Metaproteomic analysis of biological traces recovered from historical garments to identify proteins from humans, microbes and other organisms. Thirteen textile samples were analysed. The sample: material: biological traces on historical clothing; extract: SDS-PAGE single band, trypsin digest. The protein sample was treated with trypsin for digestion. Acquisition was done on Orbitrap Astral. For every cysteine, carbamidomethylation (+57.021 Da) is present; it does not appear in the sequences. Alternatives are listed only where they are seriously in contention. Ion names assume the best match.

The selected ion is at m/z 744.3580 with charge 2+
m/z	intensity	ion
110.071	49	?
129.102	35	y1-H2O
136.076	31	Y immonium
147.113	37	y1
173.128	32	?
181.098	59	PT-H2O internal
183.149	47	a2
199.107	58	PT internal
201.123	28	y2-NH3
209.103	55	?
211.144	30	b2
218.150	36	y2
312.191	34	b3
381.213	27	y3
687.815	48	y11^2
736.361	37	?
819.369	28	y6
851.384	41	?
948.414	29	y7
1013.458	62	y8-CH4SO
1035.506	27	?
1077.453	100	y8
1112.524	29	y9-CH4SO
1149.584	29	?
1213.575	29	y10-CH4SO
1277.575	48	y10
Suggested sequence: LPTVEEYM[Oxidation]QYAK (confidence 0.99)
Elemental formula: C67H102N14O22S | Bond coverage: 9 of 11 | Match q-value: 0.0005 | Precursor neutral mass: 1486.701 Da | Residues the ladder does not order: Y7-Q9